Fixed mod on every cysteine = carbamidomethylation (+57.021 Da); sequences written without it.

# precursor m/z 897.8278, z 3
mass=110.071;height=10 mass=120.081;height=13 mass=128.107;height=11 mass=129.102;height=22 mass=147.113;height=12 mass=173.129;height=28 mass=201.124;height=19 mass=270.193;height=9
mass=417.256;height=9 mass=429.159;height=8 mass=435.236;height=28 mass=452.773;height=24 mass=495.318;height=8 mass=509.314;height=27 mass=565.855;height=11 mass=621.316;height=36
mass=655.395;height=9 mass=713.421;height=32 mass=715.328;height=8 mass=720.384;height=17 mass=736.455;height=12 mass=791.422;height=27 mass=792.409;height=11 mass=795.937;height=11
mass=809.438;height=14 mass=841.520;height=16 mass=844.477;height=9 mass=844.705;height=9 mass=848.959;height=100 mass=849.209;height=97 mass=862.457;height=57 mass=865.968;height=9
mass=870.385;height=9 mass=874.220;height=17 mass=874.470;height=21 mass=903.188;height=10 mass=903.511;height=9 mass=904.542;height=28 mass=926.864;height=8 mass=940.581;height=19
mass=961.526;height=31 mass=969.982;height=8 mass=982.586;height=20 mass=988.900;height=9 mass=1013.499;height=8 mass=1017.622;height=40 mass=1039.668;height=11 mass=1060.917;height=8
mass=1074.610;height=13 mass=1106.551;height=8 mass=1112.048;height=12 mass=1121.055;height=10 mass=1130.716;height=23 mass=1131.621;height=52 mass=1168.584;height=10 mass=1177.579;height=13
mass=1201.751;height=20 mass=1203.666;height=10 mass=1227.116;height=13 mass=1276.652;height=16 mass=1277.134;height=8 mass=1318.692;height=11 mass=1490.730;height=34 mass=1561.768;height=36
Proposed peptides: {"LRPGLAAGPALIAN[Deamidated]GDELVAAVWPYR": "95%"}
Monoisotopic mass: 2690.4544 Da
Error: +2.7 ppm
Explained intensity: 42%
Bonds covered: 16 of 25
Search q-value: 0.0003
Neutral mass: 2690.462 Da
Order not fixed by the main ion series: L1-R2, P3-G8, N14-G15, P24-R26
What each peak is: 435.236: y3; 621.316: y4; 720.384: y5; 791.422: y6; 862.457: y7; 961.526: y8; 1074.610: y9; 1203.666: y10; 1318.692: y11; 1490.730: y13; 1561.768: y14; 270.193: b2; 736.455: b8; 417.256: b9(2+); 904.542: b10; 452.773: b10(2+); 1017.622: b11; 509.314: b11(2+); 1130.716: b12; 565.855: b12(2+); 1201.751: b13; 809.438: b17(2+); 865.968: b18(2+)

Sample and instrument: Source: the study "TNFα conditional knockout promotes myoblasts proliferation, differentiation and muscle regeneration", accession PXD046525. Sample origin: Mus musculus. The protease here was trypsin. How were the spectra acquired? On Orbitrap Exploris 480, using HCD.